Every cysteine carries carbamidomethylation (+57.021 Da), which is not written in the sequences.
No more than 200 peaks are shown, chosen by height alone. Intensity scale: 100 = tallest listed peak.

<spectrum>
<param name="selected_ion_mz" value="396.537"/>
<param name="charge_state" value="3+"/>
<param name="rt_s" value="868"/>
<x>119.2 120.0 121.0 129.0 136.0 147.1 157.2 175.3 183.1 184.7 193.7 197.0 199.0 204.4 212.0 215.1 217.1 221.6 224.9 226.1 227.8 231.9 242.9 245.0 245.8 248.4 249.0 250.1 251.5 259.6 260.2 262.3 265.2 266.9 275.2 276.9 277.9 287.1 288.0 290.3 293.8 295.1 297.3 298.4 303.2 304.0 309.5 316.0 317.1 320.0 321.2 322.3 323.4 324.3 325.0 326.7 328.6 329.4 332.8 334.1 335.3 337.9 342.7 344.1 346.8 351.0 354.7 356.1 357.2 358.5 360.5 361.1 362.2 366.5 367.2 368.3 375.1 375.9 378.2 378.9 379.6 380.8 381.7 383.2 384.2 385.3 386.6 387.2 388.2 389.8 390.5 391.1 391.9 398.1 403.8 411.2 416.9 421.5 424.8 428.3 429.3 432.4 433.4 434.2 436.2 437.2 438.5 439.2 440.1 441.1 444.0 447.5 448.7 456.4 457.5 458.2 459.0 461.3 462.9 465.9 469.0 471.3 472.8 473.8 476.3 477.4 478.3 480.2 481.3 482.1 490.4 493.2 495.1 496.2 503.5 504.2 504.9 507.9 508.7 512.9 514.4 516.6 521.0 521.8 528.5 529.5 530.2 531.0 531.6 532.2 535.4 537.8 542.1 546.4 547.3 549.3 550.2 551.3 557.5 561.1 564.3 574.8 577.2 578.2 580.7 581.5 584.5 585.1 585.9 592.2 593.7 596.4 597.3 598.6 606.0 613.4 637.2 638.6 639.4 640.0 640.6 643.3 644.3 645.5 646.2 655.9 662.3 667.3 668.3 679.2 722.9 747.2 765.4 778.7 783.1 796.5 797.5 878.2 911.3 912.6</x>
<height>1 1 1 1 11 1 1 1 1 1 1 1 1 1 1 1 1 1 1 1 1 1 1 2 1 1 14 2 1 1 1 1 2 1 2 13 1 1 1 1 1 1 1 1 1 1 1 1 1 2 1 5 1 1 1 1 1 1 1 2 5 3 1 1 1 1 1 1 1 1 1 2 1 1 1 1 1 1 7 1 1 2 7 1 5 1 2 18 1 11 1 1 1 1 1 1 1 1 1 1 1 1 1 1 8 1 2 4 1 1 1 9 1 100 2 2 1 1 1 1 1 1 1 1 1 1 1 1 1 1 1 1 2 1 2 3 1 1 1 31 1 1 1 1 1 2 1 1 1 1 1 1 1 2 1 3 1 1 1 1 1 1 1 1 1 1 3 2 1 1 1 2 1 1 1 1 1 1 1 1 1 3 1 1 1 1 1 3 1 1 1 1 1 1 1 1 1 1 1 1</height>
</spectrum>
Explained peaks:
| m/z | ion |
|---|---|
| 136.0 | Imm-Y |
| 249.0 | a2 |
| 276.9 | b2 |
| 334.1 | y6 2+ |
| 389.8 | y7-H2O 2+ |
| 447.5 | y8-H2O 2+ or y8-NH3 2+ |
| 456.4 | y8 2+ |
| 495.1 | y4 |
| 496.2 | y4 isotope |
| 512.9 | y9 2+ |
| 596.4 | y5 |
| 597.3 | y5 isotope |
| 667.3 | y6 |
| 668.3 | y6 isotope |
Putative peptide: YLDEATGKYK - 0.99
Modifications: none; Molecular formula: C54H82N12O18; Intensity explained: 53%; Precursor neutral mass: 1186.589 Da; Stretches of unproven order: D3-E4, G7-K10

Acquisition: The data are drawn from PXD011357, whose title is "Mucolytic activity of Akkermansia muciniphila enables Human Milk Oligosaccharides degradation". The sample derives from Akkermansia muciniphila ATCC BAA-835. Cell pellets lysed in SDS/DTT buffer by sonication; 40 µg protein run on a Bis-Tris gel, each lane cut into 3 slices, in-gel trypsin digestion; nLC-MS/MS on LTQ-Orbitrap XL, MaxQuant label-free quantification. Conditions of this sample: strain: Muc T (ATCC BAA-835); material: cells; genotype: wild type; medium: basal medium with 0.5% purified mucin; time: 15 h. Cleaved with trypsin. Precursor fragmentation: CID. Low-resolution MS/MS; allow 0.5 m/z on fragment masses.